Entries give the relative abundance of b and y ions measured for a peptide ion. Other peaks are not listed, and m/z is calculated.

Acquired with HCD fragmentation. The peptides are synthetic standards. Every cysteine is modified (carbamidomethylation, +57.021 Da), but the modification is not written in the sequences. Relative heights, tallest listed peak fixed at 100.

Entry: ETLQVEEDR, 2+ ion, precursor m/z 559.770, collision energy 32
175.12(20%) [y1]
231.10(15%) [b2]
274.62(1%) [y4^2]
290.15(18%) [y2]
324.15(1%) [y5^2]
344.18(2%) [b3]
388.18(2%) [y6^2]
419.19(21%) [y3]
444.72(2%) [y7^2]
472.24(3%) [b4]
495.25(1%) [y8^2]
548.23(71%) [y4]
571.31(1%) [b5]
647.30(100%) [y5]
775.36(51%) [y6]
888.44(28%) [y7]
989.49(2%) [y8]

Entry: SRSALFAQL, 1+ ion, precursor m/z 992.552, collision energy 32
244.14(37%) [b2]
260.16(30%) [y2]
478.27(26%) [y4]
515.29(27%) [b5]
662.36(45%) [b6]
733.40(42%) [b7]
861.46(100%) [b8]

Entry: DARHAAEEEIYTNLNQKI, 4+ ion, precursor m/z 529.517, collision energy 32
132.10(9%) [y1]
187.07(1%) [b2]
208.11(1%) [b6^3]
240.62(2%) [b4^2]
260.20(8%) [y2]
276.14(4%) [b5^2]
308.19(1%) [y5^2]
311.66(4%) [b6^2]
337.15(3%) [b9^3]
343.17(2%) [b3]
365.22(1%) [y6^2]
376.18(8%) [b7^2]
388.26(3%) [y3]
415.74(1%) [y7^2]
440.70(21%) [b8^2]
462.88(2%) [b12^3]
480.23(5%) [b4]
502.30(12%) [y4]
505.22(100%) [b9^2]
538.59(1%) [b14^3]
551.27(3%) [b5]
561.76(26%) [b10^2]
615.38(6%) [y5]
622.31(3%) [b6]
643.29(5%) [b11^2]
693.82(2%) [b12^2]
729.43(6%) [y6]
750.84(1%) [b13^2]
751.35(4%) [b7]
807.38(1%) [b14^2]
830.47(4%) [y7]
880.39(2%) [b8]
993.54(1%) [y8]
1009.43(9%) [b9]
1122.52(3%) [b10]

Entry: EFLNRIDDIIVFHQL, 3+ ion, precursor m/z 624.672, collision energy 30
132.10(7%) [y1]
260.16(18%) [y2]
277.12(15%) [b2]
322.18(11%) [y5^2]
378.72(6%) [y6^2]
397.22(61%) [y3]
502.25(8%) [b8^2]
544.29(70%) [y4]
558.79(2%) [b9^2]
643.36(100%) [y5]
660.35(3%) [b5]
684.89(2%) [y11^2]
741.91(21%) [y12^2]
756.44(60%) [y6]
773.43(2%) [b6]
798.45(29%) [y13^2]
806.93(1%) [b13^2]
869.52(4%) [y7]
871.98(4%) [y14^2]
888.46(5%) [b7]
984.55(4%) [y8]
1003.48(50%) [b8]
1099.58(29%) [y9]
1116.57(30%) [b9]
1212.66(5%) [y10]
1229.65(5%) [b10]